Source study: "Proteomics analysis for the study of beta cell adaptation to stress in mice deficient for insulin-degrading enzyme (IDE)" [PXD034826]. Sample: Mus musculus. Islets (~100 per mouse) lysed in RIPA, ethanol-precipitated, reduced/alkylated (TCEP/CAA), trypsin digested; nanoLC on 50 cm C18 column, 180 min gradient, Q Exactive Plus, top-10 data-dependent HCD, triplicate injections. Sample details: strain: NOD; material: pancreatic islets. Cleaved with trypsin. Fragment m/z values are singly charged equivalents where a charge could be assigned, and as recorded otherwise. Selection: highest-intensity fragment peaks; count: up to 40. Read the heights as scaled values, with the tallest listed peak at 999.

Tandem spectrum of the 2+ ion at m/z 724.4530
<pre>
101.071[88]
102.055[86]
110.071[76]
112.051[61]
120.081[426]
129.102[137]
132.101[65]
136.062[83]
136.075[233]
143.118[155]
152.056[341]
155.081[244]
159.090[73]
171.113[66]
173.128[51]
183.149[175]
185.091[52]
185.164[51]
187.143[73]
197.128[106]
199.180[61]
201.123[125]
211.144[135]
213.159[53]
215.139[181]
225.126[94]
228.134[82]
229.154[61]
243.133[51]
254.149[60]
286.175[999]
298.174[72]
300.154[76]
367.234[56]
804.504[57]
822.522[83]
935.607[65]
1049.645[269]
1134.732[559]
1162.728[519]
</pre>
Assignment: RVPVLGSLLNLPGI
Probability: 85%
Competing matches: none
Modified residues: none
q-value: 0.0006
Source protein: Vesicle transport protein GOT1B (Golt1b, Q9CR60)
Protein positions: 111-124
Species: Mus musculus
Order taken from the database: R1-L8, P12-G13
Fragment matches:
132.101: y1
171.113: y2-H2O
286.175: y3
367.234: internal-PVLG
804.504: b8-H2O
822.522: b8
935.607: b9
1049.645: b10
1134.732: a11
1162.728: b11